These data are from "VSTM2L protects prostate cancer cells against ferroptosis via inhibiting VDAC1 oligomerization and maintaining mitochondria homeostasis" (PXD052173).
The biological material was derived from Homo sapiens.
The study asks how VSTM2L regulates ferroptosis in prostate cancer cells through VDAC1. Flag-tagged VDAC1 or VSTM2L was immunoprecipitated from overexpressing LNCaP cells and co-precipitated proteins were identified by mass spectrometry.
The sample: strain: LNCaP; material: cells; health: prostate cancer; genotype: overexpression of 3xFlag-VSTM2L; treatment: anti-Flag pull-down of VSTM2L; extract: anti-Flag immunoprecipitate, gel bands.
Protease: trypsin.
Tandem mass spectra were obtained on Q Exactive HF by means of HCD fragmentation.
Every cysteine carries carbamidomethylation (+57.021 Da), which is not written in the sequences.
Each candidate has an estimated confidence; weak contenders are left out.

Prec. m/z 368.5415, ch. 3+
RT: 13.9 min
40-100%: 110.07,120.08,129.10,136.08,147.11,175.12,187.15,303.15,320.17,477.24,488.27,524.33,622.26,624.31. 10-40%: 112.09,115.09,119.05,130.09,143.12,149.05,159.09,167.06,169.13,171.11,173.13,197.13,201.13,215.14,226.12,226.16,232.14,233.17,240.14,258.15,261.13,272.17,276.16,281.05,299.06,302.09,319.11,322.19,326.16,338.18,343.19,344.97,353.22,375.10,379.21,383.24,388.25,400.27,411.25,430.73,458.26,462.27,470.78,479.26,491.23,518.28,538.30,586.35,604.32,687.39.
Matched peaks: 112.09 = R-NH3 immonium; 129.10 = y1-H2O; 130.09 = y1-NH3; 136.08 = Y immonium; 147.11 = y1; 159.09 = W immonium; 303.15 = b2-NH3; 320.17 = b2; 383.24 = y3-NH3; 400.27 = y3; 430.73 = b6(2+); 462.27 = y7-NH3(2+); 470.78 = y7(2+); 479.26 = b7(2+); 518.28 = b4; 586.35 = y4; 687.39 = y5
Peptide matches:
- YRPTWRPK [0.99]
Modifications: none; Chemical formula: C52H78N16O11; Error: -0.8 ppm; Bond coverage: 7 of 7; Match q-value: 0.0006; Observed mass: 1102.603 Da; Order not fixed by the main ion series: none